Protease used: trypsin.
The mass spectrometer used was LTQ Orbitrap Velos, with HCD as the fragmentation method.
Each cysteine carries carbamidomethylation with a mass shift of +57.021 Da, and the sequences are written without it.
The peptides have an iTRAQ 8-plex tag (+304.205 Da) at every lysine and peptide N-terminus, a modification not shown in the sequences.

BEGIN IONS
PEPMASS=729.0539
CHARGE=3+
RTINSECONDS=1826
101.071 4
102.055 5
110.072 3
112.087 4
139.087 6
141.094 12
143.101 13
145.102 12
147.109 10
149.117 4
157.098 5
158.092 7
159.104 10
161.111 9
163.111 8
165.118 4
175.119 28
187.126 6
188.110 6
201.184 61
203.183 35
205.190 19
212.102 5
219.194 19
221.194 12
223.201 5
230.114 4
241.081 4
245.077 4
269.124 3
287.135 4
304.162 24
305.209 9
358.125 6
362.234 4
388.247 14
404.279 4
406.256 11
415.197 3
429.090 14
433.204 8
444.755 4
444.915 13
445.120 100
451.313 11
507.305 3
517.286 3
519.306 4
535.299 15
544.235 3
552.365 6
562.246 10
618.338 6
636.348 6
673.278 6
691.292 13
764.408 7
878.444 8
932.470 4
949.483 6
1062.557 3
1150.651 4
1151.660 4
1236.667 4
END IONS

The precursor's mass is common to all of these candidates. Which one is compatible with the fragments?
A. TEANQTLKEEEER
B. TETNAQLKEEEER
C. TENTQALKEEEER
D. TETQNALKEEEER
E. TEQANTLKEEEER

D: TETQNALKEEEER. The number of matched b and y ions is 10 for A, 11 for B, 11 for C, 13 for D and 10 for E.

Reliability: firm, 99%
Peaks accounted for: 101.071 (immonium Q); 102.055 (immonium E); 112.087 (immonium R-NH3); 158.092 (y1-NH3); 175.119 (y1); 287.135 (y2-NH3); 304.162 (y2); 305.209 (cleaved tag); 406.256 (b1); 415.197 (y3-H2O); 433.204 (y3); 507.305 (a2); 517.286 (b2-H2O); 535.299 (b2); 544.235 (y4-H2O); 562.246 (y4); 618.338 (b3-H2O); 636.348 (b3); 673.278 (y5-H2O); 691.292 (y5); 764.408 (b4); 878.444 (b5); 932.470 (b6-NH3); 949.483 (b6); 1062.557 (b7); 1236.667 (y7)